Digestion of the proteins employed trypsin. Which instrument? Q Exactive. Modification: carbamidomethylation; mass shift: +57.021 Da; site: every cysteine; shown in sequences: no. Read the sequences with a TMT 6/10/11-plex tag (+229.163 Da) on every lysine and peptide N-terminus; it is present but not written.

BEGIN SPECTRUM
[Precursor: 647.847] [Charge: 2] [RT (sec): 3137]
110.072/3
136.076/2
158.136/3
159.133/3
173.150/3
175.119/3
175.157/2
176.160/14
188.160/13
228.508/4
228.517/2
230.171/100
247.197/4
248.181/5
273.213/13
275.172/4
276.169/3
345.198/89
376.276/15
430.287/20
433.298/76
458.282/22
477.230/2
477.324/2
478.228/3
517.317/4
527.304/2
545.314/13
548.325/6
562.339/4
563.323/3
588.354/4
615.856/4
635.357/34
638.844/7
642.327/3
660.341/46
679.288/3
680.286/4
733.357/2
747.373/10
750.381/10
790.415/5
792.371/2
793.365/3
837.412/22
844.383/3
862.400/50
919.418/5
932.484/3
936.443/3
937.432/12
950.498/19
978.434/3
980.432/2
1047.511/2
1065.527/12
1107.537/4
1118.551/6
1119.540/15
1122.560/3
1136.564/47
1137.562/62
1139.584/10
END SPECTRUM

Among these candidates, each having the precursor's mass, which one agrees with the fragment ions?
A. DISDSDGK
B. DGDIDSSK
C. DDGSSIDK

Candidate A: DISDSDGK. Ion types: b and y; matched: 14 for A, 4 for B and 4 for C.

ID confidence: 0.99
Ions assigned:
230.171 cleaved tag
345.198 b1
376.276 y1
430.287 a2
433.298 y2
458.282 b2
517.317 a3
527.304 b3-H2O
545.314 b3
548.325 y3
635.357 y4
638.844 precursor-H2O++
642.327 b4-H2O
660.341 b4
733.357 y5-NH3
747.373 b5
750.381 y5
837.412 y6
844.383 b6-H2O
862.400 b6
919.418 b7
932.484 y7-H2O
950.498 y7